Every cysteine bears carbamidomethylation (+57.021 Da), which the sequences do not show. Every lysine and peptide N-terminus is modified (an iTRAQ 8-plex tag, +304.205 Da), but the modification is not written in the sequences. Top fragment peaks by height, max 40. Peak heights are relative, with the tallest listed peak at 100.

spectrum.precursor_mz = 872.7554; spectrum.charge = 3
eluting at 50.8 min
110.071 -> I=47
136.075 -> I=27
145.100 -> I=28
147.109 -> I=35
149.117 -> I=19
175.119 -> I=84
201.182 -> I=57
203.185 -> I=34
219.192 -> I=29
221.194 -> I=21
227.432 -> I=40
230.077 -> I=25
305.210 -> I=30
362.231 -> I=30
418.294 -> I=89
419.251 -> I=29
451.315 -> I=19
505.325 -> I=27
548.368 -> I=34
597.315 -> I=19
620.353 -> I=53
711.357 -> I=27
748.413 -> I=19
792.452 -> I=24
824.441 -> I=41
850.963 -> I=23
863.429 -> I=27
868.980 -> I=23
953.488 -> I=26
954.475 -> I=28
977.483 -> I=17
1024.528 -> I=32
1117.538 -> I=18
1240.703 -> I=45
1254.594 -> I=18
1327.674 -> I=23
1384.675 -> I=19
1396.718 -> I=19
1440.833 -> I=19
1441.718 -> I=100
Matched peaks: 175.119 -> y1, 305.210 -> cleaved tag, 418.294 -> b1, 505.325 -> b2, 597.315 -> y4, 620.353 -> b3, 711.357 -> y5, 748.413 -> b4, 824.441 -> y6, 863.429 -> b5, 953.488 -> y7, 977.483 -> b6, 1024.528 -> y8
Peptide: ISDQDNDGTLNDAELNFFQR (99%)
Elemental formula: C104[13C]7H170N31[15N]O41 | Error: +1.4 ppm | Cleavages seen: 12 of 19 | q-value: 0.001 | Residues whose order the peaks leave open: D7-D12, F17-Q19
Likely interfering peptide: GGPIYIITEYCR (2+, m/z 873.46): 792.452 -> b5, 954.475 -> y7, 1117.538 -> y8, 1327.674 -> y10

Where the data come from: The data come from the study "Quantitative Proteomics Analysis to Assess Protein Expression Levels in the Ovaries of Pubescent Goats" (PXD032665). The sample comes from Capra hircus. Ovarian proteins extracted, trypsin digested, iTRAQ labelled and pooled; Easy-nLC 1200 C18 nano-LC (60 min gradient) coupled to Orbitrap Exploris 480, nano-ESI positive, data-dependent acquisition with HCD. The sample: strain: Anhui white goat; material: ovary; itraq mix: prepubertal and pubertal ovaries. Protease for the digest: trypsin.